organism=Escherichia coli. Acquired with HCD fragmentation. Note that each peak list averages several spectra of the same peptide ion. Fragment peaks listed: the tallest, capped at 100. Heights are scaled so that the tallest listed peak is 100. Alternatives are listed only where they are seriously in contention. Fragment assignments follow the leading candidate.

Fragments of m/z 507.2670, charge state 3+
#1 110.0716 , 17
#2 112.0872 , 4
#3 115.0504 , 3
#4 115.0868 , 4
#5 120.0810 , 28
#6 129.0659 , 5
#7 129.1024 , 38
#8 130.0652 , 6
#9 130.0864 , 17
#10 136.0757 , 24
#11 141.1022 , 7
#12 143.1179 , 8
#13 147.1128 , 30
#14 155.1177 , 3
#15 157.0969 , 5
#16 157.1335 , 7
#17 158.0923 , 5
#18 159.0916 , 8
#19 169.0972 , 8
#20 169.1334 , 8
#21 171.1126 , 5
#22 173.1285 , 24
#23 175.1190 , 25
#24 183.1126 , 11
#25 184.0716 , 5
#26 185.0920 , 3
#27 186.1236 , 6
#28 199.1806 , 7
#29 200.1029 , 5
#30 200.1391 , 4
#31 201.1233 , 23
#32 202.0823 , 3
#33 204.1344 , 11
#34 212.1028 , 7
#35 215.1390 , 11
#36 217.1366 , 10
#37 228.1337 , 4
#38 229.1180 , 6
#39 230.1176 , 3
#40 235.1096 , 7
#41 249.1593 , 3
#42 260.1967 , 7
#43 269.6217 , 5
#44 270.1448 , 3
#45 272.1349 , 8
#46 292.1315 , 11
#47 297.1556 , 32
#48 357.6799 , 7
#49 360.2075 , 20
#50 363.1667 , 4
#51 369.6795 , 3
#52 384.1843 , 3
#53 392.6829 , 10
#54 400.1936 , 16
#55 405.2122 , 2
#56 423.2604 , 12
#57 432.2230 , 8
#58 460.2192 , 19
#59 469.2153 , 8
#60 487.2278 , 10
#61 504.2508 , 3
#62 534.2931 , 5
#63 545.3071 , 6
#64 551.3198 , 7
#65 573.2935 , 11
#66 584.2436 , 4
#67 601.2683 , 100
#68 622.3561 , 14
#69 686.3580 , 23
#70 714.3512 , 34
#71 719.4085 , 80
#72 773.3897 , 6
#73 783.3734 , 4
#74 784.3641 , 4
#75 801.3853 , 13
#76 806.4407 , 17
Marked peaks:
112.09 imm(R-NH3)
129.10 y1-H2O+
130.09 y1-NH3+
136.08 imm(Y)
141.10 int(PA-CO)
147.11 y1+
157.10 int(SP-CO)
169.10 int(PA)
173.13 int(LS-CO)
183.11 int(LS-H2O)
184.07 int(SN-H2O)
185.09 int(SP)
200.10 int(AQ)
200.14 int(NL-CO)
201.12 int(LS)
202.08 int(SN)
228.13 int(NL)
235.11 b4-H2O++
260.20 y2+
272.13 b2+
292.13 b5-H2O++
297.16 int(PAQ)
357.68 b6++
360.21 y6++
363.17 int(AQY)
384.18 int(SPAQ)
392.68 b7-NH3++
400.19 b3+
405.21 int(QYL)
423.26 y3+
460.22 int(PAQY)
469.22 b4-H2O+
487.23 b4+
534.29 y4-NH3+
551.32 y4+
584.24 b5-NH3+
601.27 b5+
622.36 y5+
686.36 a6+
714.35 b6+
719.41 y6+
773.39 a7+
783.37 b7-H2O+
784.36 b7-NH3+
801.39 b7+
806.44 y7+
Top candidate: RDQSNLSPAQYLK (99%)
PTMs: none
Chemical formula: C65H106N20O22
Theoretical neutral mass: 1518.7791 Da
Protein: Uncharacterized protein YdiH (ydiH, P64476)
Position in protein: 17-29
Stretches of unproven order: R1-D2